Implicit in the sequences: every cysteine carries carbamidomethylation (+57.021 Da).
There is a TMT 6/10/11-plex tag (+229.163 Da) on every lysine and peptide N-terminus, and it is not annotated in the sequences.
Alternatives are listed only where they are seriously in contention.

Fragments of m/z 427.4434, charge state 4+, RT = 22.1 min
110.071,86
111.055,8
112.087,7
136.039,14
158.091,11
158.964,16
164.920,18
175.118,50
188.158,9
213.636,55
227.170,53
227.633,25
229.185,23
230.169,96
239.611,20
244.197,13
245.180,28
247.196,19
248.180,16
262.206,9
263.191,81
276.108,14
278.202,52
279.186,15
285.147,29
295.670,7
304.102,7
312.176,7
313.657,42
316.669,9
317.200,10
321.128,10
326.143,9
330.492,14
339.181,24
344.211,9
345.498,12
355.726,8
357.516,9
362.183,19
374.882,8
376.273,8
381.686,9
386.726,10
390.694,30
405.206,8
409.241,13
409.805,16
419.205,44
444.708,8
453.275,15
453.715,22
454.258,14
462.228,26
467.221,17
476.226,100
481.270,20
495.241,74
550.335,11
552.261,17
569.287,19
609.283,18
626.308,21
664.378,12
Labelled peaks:
175.118	y1
312.176	y2
495.241	y5
552.261	y6
609.283	y7
317.200	b1
454.258	b2
227.633	b2 2+
569.287	b3
285.147	b3 2+
626.308	b4
313.657	b4 2+
362.183	b5 2+
390.694	b6 2+
419.205	b7 2+
476.226	b8 2+
158.091	y1-NH3
239.611	y5-NH3 2+
381.686	b6-H2O 2+
467.221	b8-H2O 2+
321.128	int S(-18.01)GGH
326.143	int PGGN
110.071	Imm-H
112.087	Imm-R-NH3
230.169	intact tag
Possible identities: {"SHDGPGGNM(+15.99)GGS(-18.01)GGHR": "85%", "anything else": "15%"}
Modifications: oxidation on M9 and dehydration on S12
Monoisotopic mass: 1705.7542 Da
Precursor error: -5.7 ppm
Intensity explained: 52%
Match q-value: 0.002
Taxon: Mus musculus
Neutral mass: 1705.744 Da
Order not fixed by the main ion series: S12-G14

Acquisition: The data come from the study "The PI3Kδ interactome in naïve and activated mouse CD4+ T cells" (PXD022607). Species sampled: Mus musculus. enzyme=trypsin. Acquisition: HCD on Q Exactive Plus.